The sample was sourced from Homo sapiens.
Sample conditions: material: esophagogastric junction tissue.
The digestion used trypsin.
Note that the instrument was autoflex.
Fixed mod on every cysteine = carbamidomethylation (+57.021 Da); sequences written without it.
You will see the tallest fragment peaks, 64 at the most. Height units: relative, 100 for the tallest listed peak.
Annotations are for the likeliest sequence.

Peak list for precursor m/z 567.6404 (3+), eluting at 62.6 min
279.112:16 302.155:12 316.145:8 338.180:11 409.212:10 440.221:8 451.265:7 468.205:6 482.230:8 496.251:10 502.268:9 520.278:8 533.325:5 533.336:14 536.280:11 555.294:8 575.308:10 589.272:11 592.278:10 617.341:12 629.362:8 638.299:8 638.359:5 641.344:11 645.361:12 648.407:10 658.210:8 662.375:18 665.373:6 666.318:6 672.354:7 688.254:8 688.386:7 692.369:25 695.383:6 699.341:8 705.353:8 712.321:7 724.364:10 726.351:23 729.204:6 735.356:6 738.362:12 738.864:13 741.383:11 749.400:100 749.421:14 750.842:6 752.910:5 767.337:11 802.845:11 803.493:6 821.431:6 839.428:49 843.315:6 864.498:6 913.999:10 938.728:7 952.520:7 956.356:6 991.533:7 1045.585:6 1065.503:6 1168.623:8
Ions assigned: 533.325 (y5), 662.375 (y6 +E), 749.400 (y7 +S), 338.180 (b3 +ISH), 451.265 (b4 +L), 692.369 (b7 +PSG), 839.428 (b8 +F), 952.520 (b9 +L), 520.278 (b10++ +S), 991.533 (y9-H2O), 617.341 (b6-H2O), 821.431 (b8-H2O)
Ranked matches:
#1 ISHLPSGFLSEVSSLK, 90%
Mods: none
Theoretical neutral mass: 1699.9145 Da
Error: -8.9 ppm
Explained intensity: 35%
Bond coverage: 7 of 15
Neutral mass: 1699.899 Da
Order not shown by the fragments: I1-H3, P5-G7, V12-K16